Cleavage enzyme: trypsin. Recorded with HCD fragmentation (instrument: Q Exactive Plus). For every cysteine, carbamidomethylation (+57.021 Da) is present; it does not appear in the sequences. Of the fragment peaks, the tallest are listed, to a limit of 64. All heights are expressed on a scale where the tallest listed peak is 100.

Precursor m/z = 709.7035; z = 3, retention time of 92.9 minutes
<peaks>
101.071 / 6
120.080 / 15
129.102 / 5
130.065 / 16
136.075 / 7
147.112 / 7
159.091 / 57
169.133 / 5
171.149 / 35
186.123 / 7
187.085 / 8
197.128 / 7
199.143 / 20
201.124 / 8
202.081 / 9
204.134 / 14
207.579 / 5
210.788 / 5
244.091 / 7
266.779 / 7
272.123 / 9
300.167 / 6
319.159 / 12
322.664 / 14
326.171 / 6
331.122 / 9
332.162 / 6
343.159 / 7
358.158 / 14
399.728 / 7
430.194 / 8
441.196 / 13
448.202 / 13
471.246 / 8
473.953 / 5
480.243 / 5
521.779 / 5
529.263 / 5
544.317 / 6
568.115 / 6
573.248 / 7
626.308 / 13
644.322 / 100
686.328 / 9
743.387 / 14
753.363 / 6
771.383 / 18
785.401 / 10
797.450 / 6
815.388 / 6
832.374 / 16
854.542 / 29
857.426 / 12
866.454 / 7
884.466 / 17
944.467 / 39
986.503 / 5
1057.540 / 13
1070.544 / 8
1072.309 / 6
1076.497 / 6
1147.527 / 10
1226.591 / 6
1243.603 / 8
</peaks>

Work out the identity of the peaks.
147.11 [y1+ +K], 204.13 [y2+ +G], 319.16 [y3+ +D], 448.20 [y4+ +E], 644.32 [y6+ +PV], 322.66 [y6++], 743.39 [y7+ +V], 857.43 [y8+ +N], 944.47 [y9+ +S], 1057.54 [y10+ +L], 199.14 [b2+ +VV], 529.26 [b5+ +SQD], 771.38 [b7+ +LE], 884.47 [b8+ +I], 1070.54 [b9+ +W], 129.10 [y1-H2O+], 186.12 [y2-H2O+], 430.19 [y4-H2O+], 626.31 [y6-H2O+], 1226.59 [y11-NH3+], 753.36 [b7-H2O+], 866.45 [b8-H2O+], 171.15 [a2+], 169.13 [int VP-CO], 197.13 [int VP], 201.12 [int LS], 202.08 [int SN], 244.09 [int QD], 300.17 [int IW], 326.17 [int PVE], 331.12 [int SQD], 358.16 [int DLE], 441.20 [int PVED], 101.07 [immonium Q], 159.09 [immonium W]

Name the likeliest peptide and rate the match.
VVSQDLEIWLSNVPVEDGK
Match probability: 0.99

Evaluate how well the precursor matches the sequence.
We calculate m/z 709.7038, so the error is -0.4 ppm.

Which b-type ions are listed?
b2, b5, b7, b8 and b9.